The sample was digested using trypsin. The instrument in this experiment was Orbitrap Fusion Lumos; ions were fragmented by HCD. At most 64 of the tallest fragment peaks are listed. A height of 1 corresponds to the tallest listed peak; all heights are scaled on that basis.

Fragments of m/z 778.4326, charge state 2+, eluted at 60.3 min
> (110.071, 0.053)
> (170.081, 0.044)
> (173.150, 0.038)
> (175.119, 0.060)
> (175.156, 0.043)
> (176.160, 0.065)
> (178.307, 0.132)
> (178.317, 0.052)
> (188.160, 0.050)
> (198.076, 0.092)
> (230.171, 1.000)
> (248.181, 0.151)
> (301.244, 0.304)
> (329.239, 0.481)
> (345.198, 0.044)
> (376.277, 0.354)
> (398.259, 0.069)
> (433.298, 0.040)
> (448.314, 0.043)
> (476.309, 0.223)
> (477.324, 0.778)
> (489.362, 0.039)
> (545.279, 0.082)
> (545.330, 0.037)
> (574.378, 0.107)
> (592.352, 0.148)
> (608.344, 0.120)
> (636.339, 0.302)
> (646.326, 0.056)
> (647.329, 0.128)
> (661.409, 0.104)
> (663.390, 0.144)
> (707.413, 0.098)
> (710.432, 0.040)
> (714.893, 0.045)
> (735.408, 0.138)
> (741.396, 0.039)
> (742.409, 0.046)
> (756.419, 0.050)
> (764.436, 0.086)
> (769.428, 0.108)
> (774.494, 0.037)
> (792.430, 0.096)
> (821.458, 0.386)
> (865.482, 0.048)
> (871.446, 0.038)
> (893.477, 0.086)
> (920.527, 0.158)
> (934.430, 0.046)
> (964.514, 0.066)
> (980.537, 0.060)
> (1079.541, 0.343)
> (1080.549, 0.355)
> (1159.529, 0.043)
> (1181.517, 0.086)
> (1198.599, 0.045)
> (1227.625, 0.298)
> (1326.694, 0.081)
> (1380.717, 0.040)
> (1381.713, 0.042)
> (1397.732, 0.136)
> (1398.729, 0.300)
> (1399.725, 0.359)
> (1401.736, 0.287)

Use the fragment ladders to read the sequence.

Precursor record: m/z 778.4326 | charge 2+ | neutral mass 1554.851 Da.

The y ladder begins at 19.018 (water plus a proton) and is read from the C-terminus:
y1 376.277: +357.259 = K(+229.16)
y2 477.324: +101.047 = T
y3 592.352: +115.028 = D
y4 663.390: +71.038 = A
y5 764.436: +101.046 = T
y6 821.458: +57.022 = G
y7 920.527: +99.069 = V
y8 1080.549: +160.022 = C(+57.02)
y9 1227.625: +147.076 = F
Last y ion to whole peptide (MH+): 328.23 = V with the terminal +229.16

b ions in order from the N-terminus, measured from a proton (1.007):
b1 329.239: +328.232 = V with the terminal +229.16
b2 476.309: +147.070 = F
b3 636.339: +160.030 = C(+57.02)
b4 735.408: +99.069 = V
b5 792.430: +57.022 = G
b6 893.477: +101.047 = T
b7 964.514: +71.037 = A
b8 1079.541: +115.027 = D
What remains between the final b ion and the whole peptide (MH+, less water)? 458.31 = possibly K(+229.16) + T

The spectrum is assigned to [TMT6plex]-VFC[Carbamidomethyl]VGTADTK[TMT6plex], calculated mass 1554.848 Da.

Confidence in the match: 99%
Peak identities:
376.277  y1
477.324  y2
592.352  y3
663.390  y4
764.436  y5
821.458  y6
920.527  y7
1080.549  y8
1227.625  y9
329.239  b1
476.309  b2
636.339  b3
735.408  b4
792.430  b5
893.477  b6
964.514  b7
1079.541  b8
301.244  a1
448.314  a2
608.344  a3
707.413  a4
865.482  a6
769.428  precursor-H2O++
230.171  intact tag